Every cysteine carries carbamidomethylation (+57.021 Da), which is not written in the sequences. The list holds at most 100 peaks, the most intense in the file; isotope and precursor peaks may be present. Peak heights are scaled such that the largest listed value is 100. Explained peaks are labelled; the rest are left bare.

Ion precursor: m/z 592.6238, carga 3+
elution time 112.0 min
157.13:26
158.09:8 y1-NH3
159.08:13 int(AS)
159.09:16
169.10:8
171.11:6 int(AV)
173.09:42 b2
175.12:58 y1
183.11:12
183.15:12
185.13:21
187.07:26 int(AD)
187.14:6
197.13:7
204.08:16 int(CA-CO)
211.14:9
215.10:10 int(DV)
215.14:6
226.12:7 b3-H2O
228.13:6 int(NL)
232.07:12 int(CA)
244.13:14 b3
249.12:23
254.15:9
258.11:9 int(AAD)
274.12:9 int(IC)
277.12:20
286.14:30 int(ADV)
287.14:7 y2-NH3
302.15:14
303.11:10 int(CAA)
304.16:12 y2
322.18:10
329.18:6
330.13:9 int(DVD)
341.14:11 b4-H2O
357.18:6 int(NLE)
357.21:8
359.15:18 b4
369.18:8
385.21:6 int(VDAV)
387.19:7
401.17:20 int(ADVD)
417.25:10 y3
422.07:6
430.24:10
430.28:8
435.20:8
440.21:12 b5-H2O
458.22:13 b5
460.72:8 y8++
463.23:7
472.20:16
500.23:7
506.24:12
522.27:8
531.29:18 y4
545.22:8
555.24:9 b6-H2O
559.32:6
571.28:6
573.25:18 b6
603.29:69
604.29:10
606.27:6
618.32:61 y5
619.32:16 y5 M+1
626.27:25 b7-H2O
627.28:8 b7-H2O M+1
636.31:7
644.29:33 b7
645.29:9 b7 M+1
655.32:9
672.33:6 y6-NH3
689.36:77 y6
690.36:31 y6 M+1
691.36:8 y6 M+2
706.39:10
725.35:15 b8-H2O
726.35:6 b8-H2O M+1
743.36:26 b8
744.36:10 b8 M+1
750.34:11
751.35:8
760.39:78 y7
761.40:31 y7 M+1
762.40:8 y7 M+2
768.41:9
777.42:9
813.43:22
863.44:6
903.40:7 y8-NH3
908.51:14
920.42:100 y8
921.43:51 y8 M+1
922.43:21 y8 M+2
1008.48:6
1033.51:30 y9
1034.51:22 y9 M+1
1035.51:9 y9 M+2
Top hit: TAADVDAVICAASNLER (confident)
PTMs: only the fixed ones | Elemental formula: C72H122N22O28S | Error: -1.3 ppm | Intensity explained: 68% | Bond coverage: 15 of 16 | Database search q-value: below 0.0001 | Taxon: Ruegeria pomeroyi | Residues whose order the peaks leave open: T1-A2

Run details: Organisms in this study: Alteromonas macleodii and Ruegeria pomeroyi DSS-3. The peptides result from digestion with trypsin. Recorded on Orbitrap Fusion.